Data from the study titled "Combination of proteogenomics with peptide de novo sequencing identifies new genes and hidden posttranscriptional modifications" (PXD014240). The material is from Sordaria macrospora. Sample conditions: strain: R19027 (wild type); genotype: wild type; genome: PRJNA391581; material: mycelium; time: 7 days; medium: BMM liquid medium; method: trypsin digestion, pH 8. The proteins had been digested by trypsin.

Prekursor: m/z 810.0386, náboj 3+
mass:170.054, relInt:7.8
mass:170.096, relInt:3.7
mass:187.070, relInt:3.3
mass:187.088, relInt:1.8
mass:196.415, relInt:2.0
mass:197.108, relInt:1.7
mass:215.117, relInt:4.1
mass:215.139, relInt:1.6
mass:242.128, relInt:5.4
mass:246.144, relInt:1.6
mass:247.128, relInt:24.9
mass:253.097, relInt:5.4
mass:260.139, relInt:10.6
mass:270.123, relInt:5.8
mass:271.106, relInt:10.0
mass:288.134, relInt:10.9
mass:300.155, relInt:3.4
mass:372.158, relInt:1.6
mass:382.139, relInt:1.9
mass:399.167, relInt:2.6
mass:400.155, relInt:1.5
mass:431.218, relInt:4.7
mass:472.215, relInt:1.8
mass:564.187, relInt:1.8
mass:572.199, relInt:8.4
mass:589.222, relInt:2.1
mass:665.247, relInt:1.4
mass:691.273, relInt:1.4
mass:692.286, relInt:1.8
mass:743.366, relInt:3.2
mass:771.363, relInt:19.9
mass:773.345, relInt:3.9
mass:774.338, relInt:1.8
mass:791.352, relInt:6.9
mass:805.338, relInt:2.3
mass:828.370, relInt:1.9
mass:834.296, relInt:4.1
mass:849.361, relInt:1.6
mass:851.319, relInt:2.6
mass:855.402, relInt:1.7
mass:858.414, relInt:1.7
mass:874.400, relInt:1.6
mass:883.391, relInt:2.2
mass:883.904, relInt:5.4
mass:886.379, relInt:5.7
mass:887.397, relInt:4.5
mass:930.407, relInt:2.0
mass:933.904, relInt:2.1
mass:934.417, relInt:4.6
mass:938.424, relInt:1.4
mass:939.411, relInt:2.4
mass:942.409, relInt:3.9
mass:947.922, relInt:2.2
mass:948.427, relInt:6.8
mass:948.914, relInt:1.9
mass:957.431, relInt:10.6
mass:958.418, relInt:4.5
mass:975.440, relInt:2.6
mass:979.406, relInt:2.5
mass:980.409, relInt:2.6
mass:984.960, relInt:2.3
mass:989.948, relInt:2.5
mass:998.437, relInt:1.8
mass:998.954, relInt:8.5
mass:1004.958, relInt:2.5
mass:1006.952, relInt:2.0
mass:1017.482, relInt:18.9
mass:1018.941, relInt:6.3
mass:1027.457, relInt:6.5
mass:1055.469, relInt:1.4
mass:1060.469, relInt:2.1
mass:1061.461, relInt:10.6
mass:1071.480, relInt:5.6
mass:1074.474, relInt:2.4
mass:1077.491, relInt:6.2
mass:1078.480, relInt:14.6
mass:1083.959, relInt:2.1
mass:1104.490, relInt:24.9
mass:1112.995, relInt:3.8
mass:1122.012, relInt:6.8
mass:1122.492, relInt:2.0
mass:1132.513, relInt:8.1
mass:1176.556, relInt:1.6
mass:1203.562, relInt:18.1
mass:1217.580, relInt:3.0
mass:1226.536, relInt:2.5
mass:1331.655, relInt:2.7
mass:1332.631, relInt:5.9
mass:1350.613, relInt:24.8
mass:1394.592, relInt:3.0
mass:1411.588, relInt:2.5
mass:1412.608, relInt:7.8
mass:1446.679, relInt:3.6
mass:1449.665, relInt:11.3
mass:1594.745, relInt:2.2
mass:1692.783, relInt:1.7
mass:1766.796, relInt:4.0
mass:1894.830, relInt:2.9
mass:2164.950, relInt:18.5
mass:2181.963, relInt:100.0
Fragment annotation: 187.070 internal-EG, 247.128 y2, 260.139 a2, 270.123 b2-H2O, 288.134 b2, 300.155 internal-ELG, 399.167 b3-H2O, 472.215 internal-GREE, 589.222 b5, 851.319 b7, 979.406 b8, 980.409 b8 isotope, 989.948 b17-NH3++, 1017.482 y9, 1060.469 b9-H2O, 1061.461 b9-NH3, 1078.480 b9, 1112.995 y20-NH3++, 1132.513 y10, 1350.613 y12, 1394.592 b12-NH3, 2164.950 b19-NH3, 2181.963 b19
Peptide call: WTEGDFDKVFADGREELGEIN(+0.98)
Confidence: 55%